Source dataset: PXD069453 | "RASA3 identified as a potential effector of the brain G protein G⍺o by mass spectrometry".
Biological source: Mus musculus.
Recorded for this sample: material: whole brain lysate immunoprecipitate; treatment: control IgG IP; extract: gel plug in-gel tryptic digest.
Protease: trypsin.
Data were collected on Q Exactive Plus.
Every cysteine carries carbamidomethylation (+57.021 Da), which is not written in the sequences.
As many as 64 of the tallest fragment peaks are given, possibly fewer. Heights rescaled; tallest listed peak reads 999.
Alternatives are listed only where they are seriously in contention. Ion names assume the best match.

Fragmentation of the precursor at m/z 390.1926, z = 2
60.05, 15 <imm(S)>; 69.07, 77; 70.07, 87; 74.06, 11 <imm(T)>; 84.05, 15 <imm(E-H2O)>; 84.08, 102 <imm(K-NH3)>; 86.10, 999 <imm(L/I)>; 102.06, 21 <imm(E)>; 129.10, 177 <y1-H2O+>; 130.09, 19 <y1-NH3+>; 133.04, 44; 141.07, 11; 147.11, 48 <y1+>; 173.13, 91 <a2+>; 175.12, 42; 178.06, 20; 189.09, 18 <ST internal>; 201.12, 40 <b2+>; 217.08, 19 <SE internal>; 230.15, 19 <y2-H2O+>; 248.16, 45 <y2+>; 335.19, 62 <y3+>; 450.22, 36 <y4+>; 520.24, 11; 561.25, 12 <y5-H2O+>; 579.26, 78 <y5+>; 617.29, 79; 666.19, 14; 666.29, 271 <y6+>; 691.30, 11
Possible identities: {"ISEDSTK": "99%"}
Mods: none
Elemental formula: C31H54N8O15
Precursor error: -0.3 ppm
Intensity explained: 84%
Cleavages seen: 6 of 6
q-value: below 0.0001
Protein: DmX-like protein 2 (Dmxl2, Q8BPN8)
Residues: 1444-1450
Species: Mus musculus